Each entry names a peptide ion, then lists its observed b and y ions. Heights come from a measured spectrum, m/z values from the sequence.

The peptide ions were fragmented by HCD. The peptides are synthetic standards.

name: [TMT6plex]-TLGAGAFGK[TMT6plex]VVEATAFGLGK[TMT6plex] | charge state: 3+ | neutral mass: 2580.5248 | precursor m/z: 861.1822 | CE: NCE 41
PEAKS
331.218   0.940 b1
376.276   0.480 y1
433.297   0.990 y2
444.302   0.460 b2
501.323   0.430 b3
546.381   0.240 y3
572.361   0.320 b4
603.403   0.760 y4
629.382   0.350 b5
631.387   1.000 b9++
680.921   0.570 b10++
700.419   0.360 b6
730.456   0.300 b11++
750.471   0.540 y5
794.977   0.650 b12++
821.508   0.320 y6
830.495   0.270 b13++
839.519   0.050 y12++
847.488   0.230 b7
868.030   0.100 y13++
881.019   0.230 b14++
904.509   0.140 b8
916.538   0.110 b15++
922.556   0.390 y7
941.564   0.040 y14++
977.082   0.050 y15++
990.072   0.040 b16++
993.593   0.250 y8
1005.593   0.100 y16++
1018.583   0.110 b17++
1069.622   0.100 y18++
1103.635   0.060 b19++
1122.636   0.200 y9
1221.704   0.190 y10
1261.767   0.060 b9
1320.772   0.100 y11

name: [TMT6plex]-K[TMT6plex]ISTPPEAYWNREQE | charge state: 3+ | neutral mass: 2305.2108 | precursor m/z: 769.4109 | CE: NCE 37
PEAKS
148.060   0.090 y1
276.119   0.040 y2
294.218   0.400 b1++
350.760   0.310 b2++
394.276   1.000 b3++
444.800   0.890 b4++
493.326   0.050 b5++
561.263   0.100 y4
587.428   0.420 b1
606.374   0.410 b7++
641.892   0.460 b8++
661.294   0.080 y10++
675.306   0.190 y5
700.512   0.150 b2
709.820   0.330 y11++
723.424   0.160 b9++
787.544   0.240 b3
861.385   0.240 y6
873.485   0.020 b11++
888.592   0.280 b4
1024.448   0.220 y7
1095.485   0.390 y8
1211.740   0.030 b7
1224.528   0.190 y9
1282.777   0.030 b8
1321.581   0.540 y10
1418.634   0.330 y11
1519.681   0.030 y12
1606.713   0.040 y13
1719.797   0.020 y14

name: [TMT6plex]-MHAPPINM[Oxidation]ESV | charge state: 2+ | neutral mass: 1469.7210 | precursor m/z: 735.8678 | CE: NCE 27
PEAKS
205.118   0.020 y2
438.752   0.030 b6++
481.196   0.060 y4
495.773   0.180 b7++
498.270   0.150 b2
569.307   1.000 b3
595.239   0.110 y5
633.812   0.600 b9++
666.359   0.080 b4
677.328   0.350 b10++
805.376   0.050 y7
876.496   0.250 b6
902.429   0.330 y8
973.466   0.050 y9
990.539   0.080 b7
1137.575   0.020 b8

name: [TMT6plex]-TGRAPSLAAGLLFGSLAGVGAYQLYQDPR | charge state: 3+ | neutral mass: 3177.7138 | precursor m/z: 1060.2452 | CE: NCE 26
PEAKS
272.172   0.609 y2
612.867   0.043 b11++
669.409   0.174 b12++
678.321   0.087 y5
742.943   0.174 b13++
771.454   0.087 b14++
791.405   0.043 y6
814.970   0.174 b15++
871.512   0.348 b16++
907.030   0.609 b17++
919.463   0.043 y7
935.541   0.261 b18++
985.075   0.609 b19++
1013.586   0.130 b20++
1049.104   0.174 b21++
1082.526   0.087 y8
1130.636   0.087 b22++
1153.564   0.087 y9
1194.666   0.130 b23++
1210.585   0.348 y10
1251.208   0.130 b24++
1309.654   0.043 y11
1332.739   0.087 b25++
1366.675   0.304 y12
1396.768   0.087 b26++
1437.712   0.174 y13
1454.282   1.000 b27++

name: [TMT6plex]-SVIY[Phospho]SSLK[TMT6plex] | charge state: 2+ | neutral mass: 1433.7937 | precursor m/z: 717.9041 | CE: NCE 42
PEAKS
317.202   1.000 b1
376.276   0.770 y1
416.271   0.860 b2
489.360   0.190 y2
529.355   0.430 b3
576.392   0.190 y3
663.424   0.240 y4
772.384   0.120 b4
859.416   0.060 b5
906.453   0.110 y5
946.448   0.050 b6
1019.538   0.070 y6
1059.532   0.020 b7
1118.606   0.040 y7

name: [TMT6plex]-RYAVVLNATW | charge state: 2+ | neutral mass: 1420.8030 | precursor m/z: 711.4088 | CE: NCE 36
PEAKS
205.097   0.290 y1
306.145   0.230 y2
386.271   0.050 b1
409.758   0.240 b5++
466.300   0.330 b6++
523.321   1.000 b7++
558.840   0.340 b8++
609.364   0.120 b9++
620.372   0.040 b3
719.440   0.210 b4
818.509   0.330 b5
931.593   0.250 b6
1045.636   0.330 b7
1116.673   0.110 b8
1217.720   0.060 b9

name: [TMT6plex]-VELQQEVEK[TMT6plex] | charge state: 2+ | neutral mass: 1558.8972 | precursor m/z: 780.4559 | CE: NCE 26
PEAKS
329.239   0.390 b1
376.276   1.000 y1
458.281   0.299 b2
505.318   0.480 y2
571.365   0.208 b3
604.387   0.455 y3
616.340   0.065 y8++
699.424   0.442 b4
733.429   0.390 y4
827.482   0.403 b5
861.488   0.442 y5
956.525   0.442 b6
989.547   0.182 y6
1055.593   0.377 b7
1102.631   0.156 y7
1184.636   0.468 b8
1231.673   0.299 y8

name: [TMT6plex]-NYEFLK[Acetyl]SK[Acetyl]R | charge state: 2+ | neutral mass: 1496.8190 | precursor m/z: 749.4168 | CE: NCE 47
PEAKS
175.119   0.890 y1
344.213   0.950 b1
345.224   0.210 y2
358.227   0.020 y5++
432.257   0.160 y3
507.276   0.390 b2
602.362   0.090 y4
636.319   1.000 b3
715.446   0.060 y5
783.387   0.350 b4
862.515   0.090 y6
896.472   0.080 b5
991.557   0.020 y7
1154.620   0.010 y8
1323.715   0.020 b8

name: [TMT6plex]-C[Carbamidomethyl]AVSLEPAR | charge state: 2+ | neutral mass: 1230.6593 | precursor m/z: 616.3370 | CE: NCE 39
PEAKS
175.119   0.730 y1
246.156   0.020 y2
343.209   1.000 y3
390.201   0.350 b1
461.238   0.300 b2
472.251   0.050 y4
560.306   0.330 b3
585.336   0.050 y5
647.338   0.450 b4
672.367   0.130 y6
760.422   0.250 b5
771.436   0.110 y7
842.473   0.180 y8
889.465   0.480 b6
986.518   0.030 b7

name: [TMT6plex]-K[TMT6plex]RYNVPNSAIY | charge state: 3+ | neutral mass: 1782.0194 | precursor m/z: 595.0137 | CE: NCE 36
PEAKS
182.081   0.200 y1
295.165   0.050 y2
372.268   0.010 b2++
510.821   0.070 b4++
560.356   0.130 b5++
608.882   0.050 b6++
665.903   0.480 b7++
709.419   1.000 b8++
744.938   0.610 b9++
801.480   0.040 b10++
1119.704   0.030 b5
1417.832   0.010 b8

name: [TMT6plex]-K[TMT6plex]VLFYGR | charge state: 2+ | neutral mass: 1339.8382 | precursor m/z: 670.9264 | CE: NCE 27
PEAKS
175.119   1.000 y1
232.140   0.660 y2
395.204   0.120 y3
473.828   0.270 b4++
542.272   0.170 y4
555.360   0.190 b5++
583.871   0.240 b6++
587.428   0.340 b1
655.356   0.310 y5
686.497   0.220 b2
754.425   0.320 y6
799.581   0.170 b3
946.649   0.100 b4
1166.734   0.440 b6

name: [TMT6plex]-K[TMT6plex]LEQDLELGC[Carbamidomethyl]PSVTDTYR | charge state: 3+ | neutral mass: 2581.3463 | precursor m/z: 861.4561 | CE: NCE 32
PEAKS
175.119   0.070 y1
294.218   0.020 b1++
338.182   0.020 y2
350.760   0.030 b2++
415.281   0.140 b3++
439.230   0.220 y3
469.733   0.120 y8++
479.310   0.070 b4++
536.824   0.970 b5++
549.748   0.050 y9++
554.257   0.030 y4
587.428   0.040 b1
593.366   0.300 b6++
655.305   0.090 y5
657.887   1.000 b7++
714.429   0.410 b8++
742.940   0.270 b9++
754.373   0.040 y6
822.955   0.250 b10++
841.405   0.070 y7
914.998   0.020 b12++
938.458   0.460 y8
964.532   0.010 b13++
1072.640   0.060 b5
1098.488   0.070 y9
1155.510   0.230 y10
1185.724   0.020 b6
1204.625   0.010 b17++
1268.594   0.100 y11
1314.767   0.040 b7
1397.637   0.030 y12
1427.851   0.010 b8
1484.872   0.010 b9
1510.721   0.030 y13

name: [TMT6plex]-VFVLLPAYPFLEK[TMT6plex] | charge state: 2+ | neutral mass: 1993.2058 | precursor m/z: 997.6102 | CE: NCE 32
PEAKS
329.239   0.330 b1
376.276   0.370 y1
476.307   0.330 b2
505.318   0.110 y2
575.375   0.550 b3
597.342   0.020 y8++
618.402   0.070 y3
688.460   0.990 b4
765.471   0.030 y4
801.544   1.000 b5
862.524   0.550 y5
1025.587   0.110 y6
1096.624   0.050 y7
1132.697   0.070 b8
1193.677   0.770 y8
1306.761   0.130 y9
1419.845   0.050 y10
1518.913   0.030 y11
1665.982   0.020 y12